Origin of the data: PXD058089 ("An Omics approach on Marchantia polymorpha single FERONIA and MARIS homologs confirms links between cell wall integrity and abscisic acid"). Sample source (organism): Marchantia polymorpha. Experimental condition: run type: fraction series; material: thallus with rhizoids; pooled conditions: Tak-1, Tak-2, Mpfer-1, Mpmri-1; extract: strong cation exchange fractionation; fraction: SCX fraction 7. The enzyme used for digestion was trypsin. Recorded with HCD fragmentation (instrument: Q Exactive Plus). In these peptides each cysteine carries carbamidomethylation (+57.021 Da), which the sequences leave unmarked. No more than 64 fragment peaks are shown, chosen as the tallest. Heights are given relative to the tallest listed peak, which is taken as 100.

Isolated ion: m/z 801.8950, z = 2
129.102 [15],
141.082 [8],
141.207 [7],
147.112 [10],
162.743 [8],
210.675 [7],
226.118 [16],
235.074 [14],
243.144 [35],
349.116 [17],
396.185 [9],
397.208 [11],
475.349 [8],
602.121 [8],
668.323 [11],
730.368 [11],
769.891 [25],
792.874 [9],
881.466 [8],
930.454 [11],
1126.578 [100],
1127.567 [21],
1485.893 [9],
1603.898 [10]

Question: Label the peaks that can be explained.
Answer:
* 147.11 = y1 +K
* 397.21 = y3 +SY
* 668.32 = y6 +AAE
* 930.45 = y8 +YV
* 1126.58 = y10 +PV
* 235.07 = b2 +SM[Oxidation]
* 349.12 = b3 +N
* 129.10 = y1-H2O
* 769.89 = prec-CH4SO^2
* 243.14 = internal-NK

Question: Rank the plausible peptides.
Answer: SM[Oxidation]NKPVYVAAESYK (prob. 0.99)

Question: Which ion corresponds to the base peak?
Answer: The ion observed at m/z 1126.578 is y10. It represents the last 10 residues (PVYVAAESYK), charge 1+.

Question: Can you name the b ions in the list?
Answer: b2 and b3.